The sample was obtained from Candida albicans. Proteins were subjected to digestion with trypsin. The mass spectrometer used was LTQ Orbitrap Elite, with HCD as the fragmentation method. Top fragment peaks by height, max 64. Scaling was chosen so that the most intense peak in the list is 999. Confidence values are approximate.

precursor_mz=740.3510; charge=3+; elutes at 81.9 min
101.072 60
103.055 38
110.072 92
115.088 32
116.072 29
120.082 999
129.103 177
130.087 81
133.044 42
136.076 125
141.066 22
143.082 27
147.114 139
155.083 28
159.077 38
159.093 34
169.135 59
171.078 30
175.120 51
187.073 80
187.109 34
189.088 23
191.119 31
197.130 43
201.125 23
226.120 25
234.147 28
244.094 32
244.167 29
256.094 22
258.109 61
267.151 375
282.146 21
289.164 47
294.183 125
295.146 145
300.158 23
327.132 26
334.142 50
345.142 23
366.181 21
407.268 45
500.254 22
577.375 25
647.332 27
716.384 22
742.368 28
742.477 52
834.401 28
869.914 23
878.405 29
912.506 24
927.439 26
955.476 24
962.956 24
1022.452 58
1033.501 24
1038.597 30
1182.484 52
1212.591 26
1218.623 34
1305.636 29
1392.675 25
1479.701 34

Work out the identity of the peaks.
{"y1 +K": 147.114, "y2 +F": 294.183, "y3 +I": 407.268, "y5 +GI": 577.375, "y11": 1218.623, "y12 +S": 1305.636, "y13 +S": 1392.675, "y14 +S": 1479.701, "y16^2 +ST": 834.401, "y17^2 +A": 869.914, "y18^2 +D": 927.439, "y19^2 +A": 962.956, "b2 +FF": 295.146, "b3 +A": 366.181, "y1-H2O": 129.103, "y1-NH3": 130.087, "a2": 267.151, "internal AS-H2O": 141.066, "internal AS": 159.077, "internal ST-H2O": 171.078, "internal AD": 187.073, "internal ST": 189.088, "internal ADA": 258.109, "internal FAD": 334.142, "internal ADAS": 345.142, "imm(H)": 110.072, "imm(F)": 120.082}

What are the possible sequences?
FFADASTSSSSSTNHDGIIFK (confident)

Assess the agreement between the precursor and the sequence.
With a calculated m/z of 740.3466, the error comes to +6.0 ppm.

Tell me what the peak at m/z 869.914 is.
mz=869.914; ion=y17^2; description=the last 17 residues (ASTSSSSSTNHDGIIFK), charge 2+

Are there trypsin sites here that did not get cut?
None present.

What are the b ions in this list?
b2 and b3.